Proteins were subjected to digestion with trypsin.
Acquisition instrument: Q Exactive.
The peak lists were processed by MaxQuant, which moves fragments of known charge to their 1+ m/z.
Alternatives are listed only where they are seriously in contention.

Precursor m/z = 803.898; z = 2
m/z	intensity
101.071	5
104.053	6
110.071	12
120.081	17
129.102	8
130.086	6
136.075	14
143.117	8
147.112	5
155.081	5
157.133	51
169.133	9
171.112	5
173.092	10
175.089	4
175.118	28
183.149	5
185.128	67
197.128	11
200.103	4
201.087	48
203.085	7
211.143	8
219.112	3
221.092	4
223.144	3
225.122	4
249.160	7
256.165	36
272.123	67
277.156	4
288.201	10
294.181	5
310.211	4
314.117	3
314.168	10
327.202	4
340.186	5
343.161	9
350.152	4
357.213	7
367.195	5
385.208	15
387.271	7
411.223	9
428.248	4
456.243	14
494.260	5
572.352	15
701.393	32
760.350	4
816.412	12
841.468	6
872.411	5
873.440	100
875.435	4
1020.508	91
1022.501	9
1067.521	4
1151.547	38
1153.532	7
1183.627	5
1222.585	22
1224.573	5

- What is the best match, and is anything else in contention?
  ALAEAMFGDENAVIR - 0.99

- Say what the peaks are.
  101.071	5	?
104.053	6	Imm-M
110.071	12	?
120.081	17	Imm-F
129.102	8	?
130.086	6	?
136.075	14	?
143.117	8	int(AV-CO)
147.112	5	?
155.081	5	?
157.133	51	a2
169.133	9	?
171.112	5	int(AV)
173.092	10	int(AE-CO)
175.089	4	int(AM-CO)
175.118	28	y1
183.149	5	?
185.128	67	b2
197.128	11	?
200.103	4	?
201.087	48	int(AE)
203.085	7	int(AM)
211.143	8	?
219.112	3	?
221.092	4	?
223.144	3	?
225.122	4	?
249.160	7	?
256.165	36	b3
272.123	67	int(AEA)
277.156	4	?
288.201	10	y2
294.181	5	?
310.211	4	?
314.117	3	?
314.168	10	int(LAE)
327.202	4	?
340.186	5	?
343.161	9	?
350.152	4	int(AMF)
357.213	7	a4
367.195	5	b4-H2O
385.208	15	b4
387.271	7	y3
411.223	9	?
428.248	4	a5
456.243	14	b5
494.260	5	?
572.352	15	y5
701.393	32	y6
760.350	4	?
816.412	12	y7
841.468	6	?
872.411	5	?
873.440	100	y8
875.435	4	?
1020.508	91	y9
1022.501	9	?
1067.521	4	?
1151.547	38	y10
1153.532	7	?
1183.627	5	?
1222.585	22	y11
1224.573	5	?

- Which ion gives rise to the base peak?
  Ion y8 is the peak at m/z 873.440: the last 8 residues (GDENAVIR), charge 1+.